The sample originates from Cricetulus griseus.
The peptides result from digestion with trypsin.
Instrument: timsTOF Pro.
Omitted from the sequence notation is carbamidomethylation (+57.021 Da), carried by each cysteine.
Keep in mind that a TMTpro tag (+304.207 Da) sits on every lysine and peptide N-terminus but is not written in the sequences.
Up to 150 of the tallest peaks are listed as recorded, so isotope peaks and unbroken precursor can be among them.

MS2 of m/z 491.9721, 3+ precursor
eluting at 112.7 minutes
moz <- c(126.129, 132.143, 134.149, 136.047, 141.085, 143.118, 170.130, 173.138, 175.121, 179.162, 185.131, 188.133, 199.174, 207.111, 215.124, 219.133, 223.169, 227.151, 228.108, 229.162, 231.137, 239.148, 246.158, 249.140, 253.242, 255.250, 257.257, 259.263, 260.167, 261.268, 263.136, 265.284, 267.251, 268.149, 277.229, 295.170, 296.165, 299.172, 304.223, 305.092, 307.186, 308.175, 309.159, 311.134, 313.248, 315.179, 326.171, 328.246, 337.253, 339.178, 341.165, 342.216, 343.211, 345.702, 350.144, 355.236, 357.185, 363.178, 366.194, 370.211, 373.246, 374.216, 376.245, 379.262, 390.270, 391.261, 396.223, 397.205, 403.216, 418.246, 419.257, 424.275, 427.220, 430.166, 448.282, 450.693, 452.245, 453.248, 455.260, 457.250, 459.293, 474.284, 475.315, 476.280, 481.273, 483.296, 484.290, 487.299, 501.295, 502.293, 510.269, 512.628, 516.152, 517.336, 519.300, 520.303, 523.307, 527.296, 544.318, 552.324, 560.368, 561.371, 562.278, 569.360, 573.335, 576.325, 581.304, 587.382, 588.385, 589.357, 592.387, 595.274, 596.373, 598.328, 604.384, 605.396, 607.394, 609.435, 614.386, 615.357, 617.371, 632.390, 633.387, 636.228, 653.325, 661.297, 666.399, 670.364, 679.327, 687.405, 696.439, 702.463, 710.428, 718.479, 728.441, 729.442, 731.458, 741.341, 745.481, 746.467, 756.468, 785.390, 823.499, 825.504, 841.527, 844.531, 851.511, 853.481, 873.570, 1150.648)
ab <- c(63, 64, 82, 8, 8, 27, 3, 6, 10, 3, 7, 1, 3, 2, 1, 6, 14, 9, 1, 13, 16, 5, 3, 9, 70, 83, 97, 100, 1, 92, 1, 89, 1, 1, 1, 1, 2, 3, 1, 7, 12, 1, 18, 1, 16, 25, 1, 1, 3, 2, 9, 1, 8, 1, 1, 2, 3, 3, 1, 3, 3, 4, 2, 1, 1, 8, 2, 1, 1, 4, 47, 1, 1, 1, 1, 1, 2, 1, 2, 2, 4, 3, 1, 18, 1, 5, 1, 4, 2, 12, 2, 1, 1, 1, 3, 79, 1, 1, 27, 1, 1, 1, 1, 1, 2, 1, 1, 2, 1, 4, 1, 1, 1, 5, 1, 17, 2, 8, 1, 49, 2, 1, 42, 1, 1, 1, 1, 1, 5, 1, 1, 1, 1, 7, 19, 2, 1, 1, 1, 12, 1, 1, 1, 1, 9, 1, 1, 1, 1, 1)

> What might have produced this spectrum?
NTLLIAGLQAR (99%)

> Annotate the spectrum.
126.129 reporter ion | 132.143 reporter ion | 134.149 reporter ion | 175.121 y1 | 246.158 y2 | 299.172 GLQ internal | 355.236 LIAG internal | 357.185 y3-NH3 | 370.211 AGLQ internal | 374.216 y3 | 391.261 a1 | 419.257 b1 | 487.299 y4 | 502.293 b2-H2O | 520.303 b2 | 527.296 y5-NH3 | 544.318 y5 | 598.328 y6-NH3 | 605.396 a3 | 615.357 y6 | 633.387 b3 | 718.479 a4 | 728.441 y7 | 729.442 y7 iso1 | 746.467 b4 | 841.527 y8

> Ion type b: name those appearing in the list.
b1, b2, b3 and b4.

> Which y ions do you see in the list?
y1, y2, y3, y4, y5, y6, y7 and y8.

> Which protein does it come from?
Dolichyl-diphosphooligosaccharide--protein glycosyltransferase 48 kDa subunit (Ddost, G3H9T1), residues 225 to 235.